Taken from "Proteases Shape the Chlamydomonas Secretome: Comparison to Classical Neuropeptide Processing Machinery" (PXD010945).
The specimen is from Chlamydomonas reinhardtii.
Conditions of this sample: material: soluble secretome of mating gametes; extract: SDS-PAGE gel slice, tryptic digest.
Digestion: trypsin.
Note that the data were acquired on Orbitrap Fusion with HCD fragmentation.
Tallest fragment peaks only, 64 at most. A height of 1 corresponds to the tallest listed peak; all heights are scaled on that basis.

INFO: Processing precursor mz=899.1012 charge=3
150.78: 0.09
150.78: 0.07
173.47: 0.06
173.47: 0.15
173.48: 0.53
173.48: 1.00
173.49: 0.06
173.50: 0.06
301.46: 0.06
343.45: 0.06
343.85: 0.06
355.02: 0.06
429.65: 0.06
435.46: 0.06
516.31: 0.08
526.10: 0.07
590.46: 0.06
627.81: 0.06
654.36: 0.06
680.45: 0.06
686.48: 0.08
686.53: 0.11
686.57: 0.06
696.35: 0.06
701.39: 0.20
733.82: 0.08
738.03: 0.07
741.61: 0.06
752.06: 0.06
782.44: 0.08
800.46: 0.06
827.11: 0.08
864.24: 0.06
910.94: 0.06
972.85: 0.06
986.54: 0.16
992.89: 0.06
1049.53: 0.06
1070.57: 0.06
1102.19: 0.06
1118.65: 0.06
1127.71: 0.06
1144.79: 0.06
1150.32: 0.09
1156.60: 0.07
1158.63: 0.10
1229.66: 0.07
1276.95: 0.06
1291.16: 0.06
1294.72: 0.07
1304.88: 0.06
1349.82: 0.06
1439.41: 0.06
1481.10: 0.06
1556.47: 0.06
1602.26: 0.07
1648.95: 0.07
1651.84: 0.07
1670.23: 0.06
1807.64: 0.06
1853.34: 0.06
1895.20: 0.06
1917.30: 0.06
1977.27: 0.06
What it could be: {"SM[Oxidation]SATDDDATLTQLATAWVGQALGGAK": 0.60}
Peak identities:
ion	m/z
y6	516.31
y8 +GQ	701.39
y9 +V	800.46
y10 +W	986.54
y12 +TA	1158.63
y13 +A	1229.66